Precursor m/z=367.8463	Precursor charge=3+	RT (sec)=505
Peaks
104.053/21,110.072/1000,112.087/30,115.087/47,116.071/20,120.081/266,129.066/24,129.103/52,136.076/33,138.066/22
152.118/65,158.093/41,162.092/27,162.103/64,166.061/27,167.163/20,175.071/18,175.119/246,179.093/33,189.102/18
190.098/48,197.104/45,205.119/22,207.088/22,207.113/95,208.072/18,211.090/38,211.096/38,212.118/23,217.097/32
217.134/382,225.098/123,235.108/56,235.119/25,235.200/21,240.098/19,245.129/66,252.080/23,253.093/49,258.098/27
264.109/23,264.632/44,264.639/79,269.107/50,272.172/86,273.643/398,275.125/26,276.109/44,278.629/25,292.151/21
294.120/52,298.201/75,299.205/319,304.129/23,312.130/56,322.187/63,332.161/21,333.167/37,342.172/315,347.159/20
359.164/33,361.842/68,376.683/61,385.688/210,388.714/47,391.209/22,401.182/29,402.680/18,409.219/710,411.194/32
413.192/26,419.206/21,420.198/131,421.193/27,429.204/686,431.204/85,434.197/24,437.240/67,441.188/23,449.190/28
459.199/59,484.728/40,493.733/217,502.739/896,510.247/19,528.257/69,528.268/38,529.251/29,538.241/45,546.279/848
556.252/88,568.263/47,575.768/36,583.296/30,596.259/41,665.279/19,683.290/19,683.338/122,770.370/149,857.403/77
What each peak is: immonium H 110.07, immonium R-NH3 112.09, immonium F 120.08, y1-NH3 158.09, int SS 175.07, y1 175.12, int SH-CO 197.10, int SH-H2O 207.09, int FS-CO 207.11, int FS-H2O 217.10, a2 217.13, int SH 225.10, int FS 235.11, b2 245.13, y4-H2O++ 264.64, y4++ 273.64, int HH 275.13, b5++ 278.63, int SSH-H2O 294.12, int SSH 312.13, y2 322.19, b3 332.16, y5-H2O++ 333.17, y5++ 342.17, b6++ 347.16, p-H2O+++ 361.84, y6-H2O++ 376.68, y6++ 385.69, y3-H2O 391.21, b4-H2O 401.18, y3 409.22, y7-H2O++ 420.20, y7++ 429.20, int SSHH 449.19, int FSSH 459.20, y8-H2O++ 493.73, y8++ 502.74, a5 528.26, y4-H2O 528.27, y4-NH3 529.25, b5-H2O 538.24, y4 546.28, b5 556.25, y5 683.34, y6 770.37, y7 857.40
Candidate: PFSSHHSFR
Reliability: 99%
Modifications: none | Calculated mass: 1100.5152 Da | Error: +1.7 ppm | Explained intensity: 79% | Bond coverage: 8 of 8

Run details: Sample origin: Homo sapiens. The sample: strain: U2OS; material: cells; method: Q Exactive HF; fraction: F6. Enzyme used for proteolysis: trypsin. How were the ions fragmented? By HCD.